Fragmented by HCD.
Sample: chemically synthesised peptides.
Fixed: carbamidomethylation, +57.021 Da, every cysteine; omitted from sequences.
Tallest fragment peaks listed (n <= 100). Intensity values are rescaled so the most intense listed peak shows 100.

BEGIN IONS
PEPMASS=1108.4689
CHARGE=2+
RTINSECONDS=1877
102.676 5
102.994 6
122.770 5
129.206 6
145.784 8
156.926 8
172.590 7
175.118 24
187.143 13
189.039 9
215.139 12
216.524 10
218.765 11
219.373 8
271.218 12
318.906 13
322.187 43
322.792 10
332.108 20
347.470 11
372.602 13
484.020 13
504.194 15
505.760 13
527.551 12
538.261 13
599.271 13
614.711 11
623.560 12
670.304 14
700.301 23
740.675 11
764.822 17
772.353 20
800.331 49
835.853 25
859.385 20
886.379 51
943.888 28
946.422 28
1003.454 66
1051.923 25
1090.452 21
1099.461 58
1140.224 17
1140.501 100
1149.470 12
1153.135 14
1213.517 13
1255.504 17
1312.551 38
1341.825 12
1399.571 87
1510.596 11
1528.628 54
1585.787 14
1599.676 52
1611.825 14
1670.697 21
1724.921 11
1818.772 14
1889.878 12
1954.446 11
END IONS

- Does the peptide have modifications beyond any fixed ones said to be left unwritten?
  No, nothing to report.

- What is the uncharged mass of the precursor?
  2214.923 Da, found by subtracting 1.00728 from the m/z and multiplying the difference by 2.

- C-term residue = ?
  The residue is arginine (R).

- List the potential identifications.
  1) LTDDTAAESGDHGSSSFSEFR: secure, 99%

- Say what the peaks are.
  m/z 175.118: y1
m/z 187.143: a2
m/z 215.139: b2
m/z 322.187: y2
m/z 332.108: internal-TDD
m/z 538.261: y4
m/z 599.271: b6-18
m/z 670.304: b7-18
m/z 700.301: y13^2
m/z 764.822: y14^2
m/z 772.353: y6
m/z 800.331: y15^2
m/z 835.853: y16^2
m/z 859.385: y7
m/z 886.379: y17^2
m/z 943.888: y18^2
m/z 946.422: y8
m/z 1003.454: y9
m/z 1051.923: y20^2
m/z 1099.461: precursor-18^2
m/z 1140.501: y10
m/z 1312.551: y12
m/z 1399.571: y13
m/z 1510.596: y14-18
m/z 1528.628: y14
m/z 1599.676: y15
m/z 1670.697: y16

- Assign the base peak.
  At m/z 1140.501: y10, corresponding to the last 10 residues (HGSSSFSEFR), charge 1+.